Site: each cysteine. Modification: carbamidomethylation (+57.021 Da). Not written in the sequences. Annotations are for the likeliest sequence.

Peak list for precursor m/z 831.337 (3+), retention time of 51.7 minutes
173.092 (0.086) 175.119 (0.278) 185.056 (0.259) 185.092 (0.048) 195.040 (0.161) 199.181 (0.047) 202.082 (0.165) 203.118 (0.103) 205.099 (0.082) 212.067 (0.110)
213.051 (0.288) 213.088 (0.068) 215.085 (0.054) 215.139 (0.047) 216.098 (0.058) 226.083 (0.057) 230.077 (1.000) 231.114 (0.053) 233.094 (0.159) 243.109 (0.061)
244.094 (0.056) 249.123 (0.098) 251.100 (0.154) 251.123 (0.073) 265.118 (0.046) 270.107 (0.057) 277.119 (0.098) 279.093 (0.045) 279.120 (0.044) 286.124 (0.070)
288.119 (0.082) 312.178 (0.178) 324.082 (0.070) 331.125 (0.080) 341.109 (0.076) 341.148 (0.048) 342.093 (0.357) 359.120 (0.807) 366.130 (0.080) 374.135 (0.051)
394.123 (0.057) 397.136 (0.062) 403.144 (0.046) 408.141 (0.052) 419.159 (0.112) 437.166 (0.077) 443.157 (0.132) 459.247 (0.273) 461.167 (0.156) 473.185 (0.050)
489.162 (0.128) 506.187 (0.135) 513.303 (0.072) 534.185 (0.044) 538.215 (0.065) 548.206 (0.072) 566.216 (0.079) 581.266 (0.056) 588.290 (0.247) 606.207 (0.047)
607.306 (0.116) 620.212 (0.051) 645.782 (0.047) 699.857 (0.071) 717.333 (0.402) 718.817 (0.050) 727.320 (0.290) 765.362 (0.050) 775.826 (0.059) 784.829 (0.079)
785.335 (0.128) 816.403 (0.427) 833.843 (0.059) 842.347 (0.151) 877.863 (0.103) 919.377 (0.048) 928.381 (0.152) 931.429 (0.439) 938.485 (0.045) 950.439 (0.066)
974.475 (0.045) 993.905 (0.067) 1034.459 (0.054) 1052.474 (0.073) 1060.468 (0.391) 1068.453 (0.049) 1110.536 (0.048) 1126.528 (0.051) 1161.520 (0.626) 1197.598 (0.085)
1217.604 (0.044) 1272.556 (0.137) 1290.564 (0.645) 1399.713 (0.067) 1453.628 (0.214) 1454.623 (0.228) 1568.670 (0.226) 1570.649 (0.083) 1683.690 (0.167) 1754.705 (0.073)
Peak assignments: 175.119: y1, 312.178: y2, 459.247: y3, 588.290: y4, 717.333: y5, 816.403: y6, 931.429: y7, 1060.468: y8, 1161.520: y9, 581.266: y9²⁺, 1290.564: y10, 645.782: y10²⁺, 1453.628: y11, 727.320: y11²⁺, 784.829: y12²⁺, 1683.690: y13, 842.347: y13²⁺, 1754.705: y14, 877.863: y14²⁺, 928.381: y15²⁺, 993.905: y16²⁺, 230.077: b2, 359.120: b3, 506.187: b4, 1272.556: y10-H2O, 775.826: y12-H2O²⁺, 919.377: y15-H2O²⁺, 212.067: b2-H2O, 213.051: b2-NH3, 341.109: b3-H2O, 342.093: b3-NH3, 489.162: b4-NH3, 202.082: a2, 331.125: a3, 173.092: internal TA, 205.099: internal MT-CO, 215.085: internal MT-H2O, 216.098: internal NE-CO, 226.083: internal NE-H2O, 233.094: internal MT, 244.094: internal NE, 249.123: internal EF-CO, 270.107: internal TAD-H2O, 277.119: internal EF, 288.119: internal TAD, 394.123: internal DN[Deamidated]Y, 403.144: internal TADN[Deamidated], 408.141: internal N[Deamidated]YE, 419.159: internal MTAD, 785.335: y12²⁺+i, 1454.623: y11+i
Hits:
#1 DNEFMTADN[Deamidated]YETEDVEEFHR	secure
Elemental formula: C105H146N26O43S; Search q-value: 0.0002

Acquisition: The runs appear to be proteomic (1 µg total) injections of what may be sand samples, possibly extracted with acetic acid. They fall into two groups (e1 and e2) with three runs each. Apparently 1 µg total protein injected on a Q Exactive with a 12 cm column at room temperature; acetic acid may have been used in extraction. Peptides were produced with trypsin as the protease. Ions fragmented via HCD.